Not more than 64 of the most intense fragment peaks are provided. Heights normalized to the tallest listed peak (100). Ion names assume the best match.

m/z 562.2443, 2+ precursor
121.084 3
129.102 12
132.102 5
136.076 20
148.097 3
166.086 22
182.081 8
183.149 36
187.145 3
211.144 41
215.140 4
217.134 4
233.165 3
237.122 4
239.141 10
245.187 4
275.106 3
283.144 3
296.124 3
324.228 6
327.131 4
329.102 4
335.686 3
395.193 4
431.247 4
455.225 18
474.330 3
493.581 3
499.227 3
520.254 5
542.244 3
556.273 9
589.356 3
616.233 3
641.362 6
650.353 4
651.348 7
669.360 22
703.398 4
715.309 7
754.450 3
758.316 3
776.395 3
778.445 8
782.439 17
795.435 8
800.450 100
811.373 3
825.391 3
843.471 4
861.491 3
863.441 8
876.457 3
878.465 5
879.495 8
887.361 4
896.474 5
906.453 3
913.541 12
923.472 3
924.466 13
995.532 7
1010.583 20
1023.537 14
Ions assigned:
  166.086 y1
  237.122 y2
  296.124 b3-18
  395.193 b4-18
  542.244 b5
  758.316 b7
  887.361 b8
Proposed peptides:
1. DPTVESEEAF (prob. 90%)
Modifications: none; Monoisotopic mass: 1122.4717 Da; Matched intensity: 8%; Bonds covered: 4 of 9; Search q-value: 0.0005; Source protein: Mortality factor 4-like protein 2 (MORF4L2, Q15014); Position in protein: 106-115
Likely also present: LPLPNDKTLL, charge 2, m/z 562.34; its peaks: y1 132.102, b2 211.144, y2 245.187, b3 324.228, y4 474.330, y5 589.356, b6 650.353, y6 703.398, b7 778.445, y7 800.450, b8 879.495, y9 1010.583

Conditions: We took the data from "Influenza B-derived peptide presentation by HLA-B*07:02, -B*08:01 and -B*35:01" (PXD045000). The sample comes from Homo sapiens. Sample details: strain: C1R.B*35:01; material: B-lymphoblastoid cells; genotype: transfected with HLA-B*35:01; treatment: uninfected; extract: HLA class I peptides immunopurified with W6/32 antibody; fraction: pool 4. A protease was not used on the sample before the peptides were measured. The instrument was Q Exactive.